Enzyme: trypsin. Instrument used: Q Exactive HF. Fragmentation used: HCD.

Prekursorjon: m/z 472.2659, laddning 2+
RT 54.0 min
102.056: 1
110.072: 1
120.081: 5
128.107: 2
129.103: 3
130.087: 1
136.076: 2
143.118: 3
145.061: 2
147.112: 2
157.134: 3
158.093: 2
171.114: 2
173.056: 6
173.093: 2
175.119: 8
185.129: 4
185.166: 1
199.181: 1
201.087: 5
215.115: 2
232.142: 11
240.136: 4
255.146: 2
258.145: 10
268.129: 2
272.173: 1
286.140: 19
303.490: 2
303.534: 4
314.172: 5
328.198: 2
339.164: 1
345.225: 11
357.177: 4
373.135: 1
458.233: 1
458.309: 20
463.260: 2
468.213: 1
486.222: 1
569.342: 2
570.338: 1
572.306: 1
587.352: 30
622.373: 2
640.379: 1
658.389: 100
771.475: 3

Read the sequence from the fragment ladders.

The 2+ precursor ion, m/z 472.2659, has neutral mass 942.517 Da.

y series, reading in from the C-terminus, initial value water plus a proton (19.018):
y1 175.119: +156.101 = R
y2 232.142: +57.023 = G
y3 345.225: +113.083 = L/I
y4 458.309: +113.084 = L/I
y5 587.352: +129.043 = E
y6 658.389: +71.037 = A
y7 771.475: +113.086 = L/I
Between the last y ion and the whole peptide (MH+): 172.05 = a gap, perhaps D + G

Starting from a proton (1.007), the b series reads from the N-terminus:
b2 173.056: +172.049 = a gap, perhaps D + G
b3 286.140: +113.084 = L/I
b4 357.177: +71.037 = A
b5 486.222: +129.045 = E

Together the steps give [172.049]LAELLGR, with each open stretch written as its mass. Any L could be I.

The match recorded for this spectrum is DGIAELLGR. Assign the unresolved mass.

Gap 172.049 -> DG (172.048)
Whole peptide: calculated 942.513 Da, measured 942.517.

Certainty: 99%
What each peak is:
102.056,immonium E
143.118,int(GI-28)
145.061,a2
157.134,int(IA-28)
158.093,y1-17
171.114,int(GI)
173.056,b2
173.093,int(AE-28)
175.119,y1
185.129,int(IA)
201.087,int(AE)
215.115,y2-17
232.142,y2
258.145,a3
268.129,b3-18
286.140,b3
314.172,int(IAE)
328.198,y3-17
339.164,b4-18
345.225,y3
357.177,b4
458.309,y4
463.260,precursor-18^2+
468.213,b5-18
486.222,b5
569.342,y5-18
587.352,y5
640.379,y6-18
658.389,y6
771.475,y7